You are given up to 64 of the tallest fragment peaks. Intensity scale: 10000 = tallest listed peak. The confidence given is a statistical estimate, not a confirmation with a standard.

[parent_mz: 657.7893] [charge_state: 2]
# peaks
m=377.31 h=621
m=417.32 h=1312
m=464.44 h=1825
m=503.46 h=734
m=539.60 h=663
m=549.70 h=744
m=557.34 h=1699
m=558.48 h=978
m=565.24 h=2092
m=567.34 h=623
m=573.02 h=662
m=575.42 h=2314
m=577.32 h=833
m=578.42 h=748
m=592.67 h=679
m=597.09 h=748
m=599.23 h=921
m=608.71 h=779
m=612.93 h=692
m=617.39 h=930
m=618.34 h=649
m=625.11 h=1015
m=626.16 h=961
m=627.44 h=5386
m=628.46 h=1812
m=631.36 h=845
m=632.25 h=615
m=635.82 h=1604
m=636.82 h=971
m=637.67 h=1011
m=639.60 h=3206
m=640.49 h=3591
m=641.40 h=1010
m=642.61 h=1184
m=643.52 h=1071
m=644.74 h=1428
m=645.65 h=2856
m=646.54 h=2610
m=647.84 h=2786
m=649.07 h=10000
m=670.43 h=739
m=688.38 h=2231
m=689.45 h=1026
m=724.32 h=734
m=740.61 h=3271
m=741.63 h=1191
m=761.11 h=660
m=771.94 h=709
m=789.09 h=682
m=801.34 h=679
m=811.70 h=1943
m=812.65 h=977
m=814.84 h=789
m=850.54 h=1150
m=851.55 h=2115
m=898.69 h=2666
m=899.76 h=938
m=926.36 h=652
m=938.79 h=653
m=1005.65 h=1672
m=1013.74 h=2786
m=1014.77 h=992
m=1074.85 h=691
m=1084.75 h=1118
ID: N(deam)DADSAIYSTEK
ID confidence: 98%
Runners-up: n/a
Molecular formula: C54H83N13O25 | Calculated mass: 1313.5623 Da | Error: +1.3 ppm | Intensity explained: 49% | Cleavages seen: 8 of 11 | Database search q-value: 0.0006 | Residues whose order the peaks leave open: N1-D2, T10-K12
Marked peaks: 377.31 = y3 | 464.44 = y4 | 627.44 = y5 | 740.61 = y6 | 811.70 = y7 | 898.69 = y8 | 1013.74 = y9 | 1084.75 = y10 | 417.32 = b4 | 575.42 = b6 | 688.38 = b7 | 851.55 = b8 | 557.34 = b6-H2O | 670.43 = b7-H2O | 649.07 = prec-H2O++ | 628.46 = y5 M+1 | 689.45 = b7 M+1 | 741.63 = y6 M+1 | 812.65 = y7 M+1 | 899.76 = y8 M+1 | 1014.77 = y9 M+1

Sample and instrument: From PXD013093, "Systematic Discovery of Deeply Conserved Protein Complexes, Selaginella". In terms of species, the sample is from Selaginella moellendorffii. Recorded for this sample: run type: fraction series; material: green tissue; extract: native protein extract, size exclusion chromatography; fraction: SEC fraction 23. Enzyme used for proteolysis: trypsin. Instrument of acquisition: Orbitrap Fusion Lumos. MS2 resolution: low (0.5 m/z tolerance).